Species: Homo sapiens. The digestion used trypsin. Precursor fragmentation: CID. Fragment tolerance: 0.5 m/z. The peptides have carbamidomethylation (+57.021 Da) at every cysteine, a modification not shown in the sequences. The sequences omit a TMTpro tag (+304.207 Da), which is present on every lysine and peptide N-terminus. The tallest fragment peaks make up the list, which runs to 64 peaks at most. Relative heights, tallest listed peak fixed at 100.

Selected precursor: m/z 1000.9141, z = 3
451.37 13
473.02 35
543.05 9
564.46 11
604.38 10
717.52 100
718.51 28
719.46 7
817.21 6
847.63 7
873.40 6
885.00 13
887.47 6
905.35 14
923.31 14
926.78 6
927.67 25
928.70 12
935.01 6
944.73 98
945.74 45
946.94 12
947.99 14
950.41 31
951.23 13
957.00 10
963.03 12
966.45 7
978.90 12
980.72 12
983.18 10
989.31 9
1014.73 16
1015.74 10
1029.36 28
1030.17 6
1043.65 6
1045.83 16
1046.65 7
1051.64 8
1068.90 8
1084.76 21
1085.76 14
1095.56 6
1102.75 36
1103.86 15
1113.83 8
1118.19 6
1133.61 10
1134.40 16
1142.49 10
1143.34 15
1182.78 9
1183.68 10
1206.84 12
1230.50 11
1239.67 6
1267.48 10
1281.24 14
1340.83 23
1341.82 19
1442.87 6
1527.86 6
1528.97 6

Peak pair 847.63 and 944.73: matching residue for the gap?
A difference of 97.10 is observed; it matches proline (P), residue mass 97.05.

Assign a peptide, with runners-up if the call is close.
GELIPISPSTEVGGSGIGTPPSVLK (0.99)

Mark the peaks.
y1 at 451.37, y6^2 at 473.02, y2 at 564.46, b3 at 604.38, b4 at 717.52, b4+i at 718.51, y5 at 847.63, y6-H2O at 926.78, b6 at 927.67, b6+i at 928.70, y6 at 944.73, b17^2 at 950.41, b18^2 at 978.90, b7 at 1014.73, b7+i at 1015.74, b19^2 at 1029.36, y7 at 1045.83, y7+i at 1046.65, b20-H2O^2 at 1068.90, y8-H2O at 1084.76, y8 at 1102.75, y8+i at 1103.86, b12 at 1527.86, b12+i at 1528.97

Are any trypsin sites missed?
Zero.

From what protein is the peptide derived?
Myb-related protein B (MYBL2, P10244), residues 387 to 411.